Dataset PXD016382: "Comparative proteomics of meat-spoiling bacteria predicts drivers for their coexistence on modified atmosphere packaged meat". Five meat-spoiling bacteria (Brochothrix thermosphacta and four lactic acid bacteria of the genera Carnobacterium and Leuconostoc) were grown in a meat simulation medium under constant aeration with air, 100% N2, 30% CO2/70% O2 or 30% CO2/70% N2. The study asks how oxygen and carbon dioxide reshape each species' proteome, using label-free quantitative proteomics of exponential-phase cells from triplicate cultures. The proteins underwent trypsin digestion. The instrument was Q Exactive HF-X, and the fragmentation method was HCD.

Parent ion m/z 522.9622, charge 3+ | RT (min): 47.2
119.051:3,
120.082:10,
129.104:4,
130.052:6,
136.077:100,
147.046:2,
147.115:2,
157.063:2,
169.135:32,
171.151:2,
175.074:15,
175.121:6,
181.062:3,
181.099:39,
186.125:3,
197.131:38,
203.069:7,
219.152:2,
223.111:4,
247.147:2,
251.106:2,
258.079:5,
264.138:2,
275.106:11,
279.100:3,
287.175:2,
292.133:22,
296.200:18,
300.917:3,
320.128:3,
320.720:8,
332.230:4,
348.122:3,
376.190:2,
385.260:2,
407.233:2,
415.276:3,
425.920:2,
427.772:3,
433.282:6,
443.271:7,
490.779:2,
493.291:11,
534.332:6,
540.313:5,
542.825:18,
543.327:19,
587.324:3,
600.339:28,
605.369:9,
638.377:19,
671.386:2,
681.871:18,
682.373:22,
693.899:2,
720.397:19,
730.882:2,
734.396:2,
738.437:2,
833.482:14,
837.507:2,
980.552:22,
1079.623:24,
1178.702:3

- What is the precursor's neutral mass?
  1565.865 Da, from (m/z − 1.00728) × 3.

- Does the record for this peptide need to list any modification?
  No, nothing to report.

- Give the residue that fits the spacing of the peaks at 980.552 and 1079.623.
  Gap 99.071: valine (V), residue mass 99.068.

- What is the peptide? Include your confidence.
  * YQPVVFLDATTGKK: 99%

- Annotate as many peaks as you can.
  y1 +K	147.115
y3 +GK	332.230
y4 +T	433.282
y5 +T	534.332
y6 +A	605.369
y7 +D	720.397
y8 +L	833.482
y9 +F	980.552
y9 2+	490.779
y10 +V	1079.623
y10 2+	540.313
y11 +V	1178.702
y12 2+ +P	638.377
y12 3+	425.920
b2 +YQ	292.133
b5 +PVV	587.324
b6 +F	734.396
y1-H2O	129.104
y4-H2O	415.276
y13-NH3 2+	693.899
b2-NH3	275.106
a2	264.138
internal-PV-CO	169.135
internal-GK	186.125
internal-PV	197.131
internal-VF-CO	219.152
internal-VF	247.147
internal-TGK	287.175
internal-PVV	296.200
internal-FLD	376.190
internal-PVVF	443.271
internal-PVVFLD	671.386
imm. F	120.082
imm. Y	136.077